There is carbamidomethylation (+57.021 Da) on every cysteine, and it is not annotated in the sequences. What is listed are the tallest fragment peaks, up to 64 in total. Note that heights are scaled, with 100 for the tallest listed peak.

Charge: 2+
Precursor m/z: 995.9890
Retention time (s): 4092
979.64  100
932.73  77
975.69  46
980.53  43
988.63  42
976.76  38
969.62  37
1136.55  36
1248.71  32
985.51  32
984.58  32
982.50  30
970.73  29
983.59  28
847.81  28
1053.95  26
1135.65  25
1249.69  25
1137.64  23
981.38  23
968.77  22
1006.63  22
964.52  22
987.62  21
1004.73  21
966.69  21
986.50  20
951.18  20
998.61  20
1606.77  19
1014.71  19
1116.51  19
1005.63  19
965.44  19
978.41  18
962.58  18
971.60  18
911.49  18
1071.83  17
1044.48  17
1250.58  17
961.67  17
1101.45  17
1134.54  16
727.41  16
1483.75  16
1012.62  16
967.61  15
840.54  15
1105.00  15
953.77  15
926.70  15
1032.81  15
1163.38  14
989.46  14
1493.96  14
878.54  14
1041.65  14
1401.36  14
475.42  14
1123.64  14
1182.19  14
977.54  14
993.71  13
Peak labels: nothing assigned
Sequence: not identified

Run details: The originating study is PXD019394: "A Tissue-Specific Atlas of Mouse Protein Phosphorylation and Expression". Material from Mus musculus was analysed. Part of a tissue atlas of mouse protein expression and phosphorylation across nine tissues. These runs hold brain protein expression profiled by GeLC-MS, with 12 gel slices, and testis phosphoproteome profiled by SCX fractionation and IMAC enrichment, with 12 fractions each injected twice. Experimental condition: run type: fraction series; material: brain; extract: whole proteome, in-gel tryptic digest; fraction: 1. The proteins had been digested by trypsin. The spectra come from LTQ Orbitrap, and fragmentation was by CID. Fragments were measured at unit resolution, so match them within 0.5 m/z.